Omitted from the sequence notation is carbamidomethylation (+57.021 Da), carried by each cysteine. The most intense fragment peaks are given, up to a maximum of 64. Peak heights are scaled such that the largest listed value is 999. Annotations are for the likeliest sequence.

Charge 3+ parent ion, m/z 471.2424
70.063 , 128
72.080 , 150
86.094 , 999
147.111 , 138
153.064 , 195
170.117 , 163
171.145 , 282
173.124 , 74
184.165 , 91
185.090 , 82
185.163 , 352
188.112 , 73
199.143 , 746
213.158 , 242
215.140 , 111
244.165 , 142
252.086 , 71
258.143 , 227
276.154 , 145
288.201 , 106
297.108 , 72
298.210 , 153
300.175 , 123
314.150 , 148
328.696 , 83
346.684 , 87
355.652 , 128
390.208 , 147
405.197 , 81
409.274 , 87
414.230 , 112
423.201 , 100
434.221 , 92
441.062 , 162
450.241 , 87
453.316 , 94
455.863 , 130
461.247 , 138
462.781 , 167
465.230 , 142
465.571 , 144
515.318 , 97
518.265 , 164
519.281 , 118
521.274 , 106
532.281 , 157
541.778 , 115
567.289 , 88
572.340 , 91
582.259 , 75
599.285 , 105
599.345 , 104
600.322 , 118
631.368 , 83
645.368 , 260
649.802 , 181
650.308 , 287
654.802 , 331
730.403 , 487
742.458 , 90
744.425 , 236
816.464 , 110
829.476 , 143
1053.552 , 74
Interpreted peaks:
  147.111 y1
  276.154 y2
  405.197 y3
  631.368 y5
  541.778 y9^2
  599.285 y10^2
  649.802 y11^2
  215.140 b2
  258.143 y2-H2O
  465.230 p-H2O^3
  465.571 p-NH3^3
  298.210 int(AIL)
  86.094 imm. L/I
  650.308 y11^2 iso1
Peptide candidates: {"LTDEHNAILEEK": "99%"}
Elemental formula: C60H98N16O23
Explained intensity: 27%
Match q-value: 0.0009
From protein: Nuclear matrix constituent protein 1-like protein (L484_009144, W9R5Q2)
Position in protein: 383-394
Neutral mass: 1410.705 Da
Order not shown by the fragments: E4-A7

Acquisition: The biological material was derived from Morus alba. Protease: trypsin. MS/MS on 6550 iFunnel Q-TOF LC/MS, fragmentation by CID.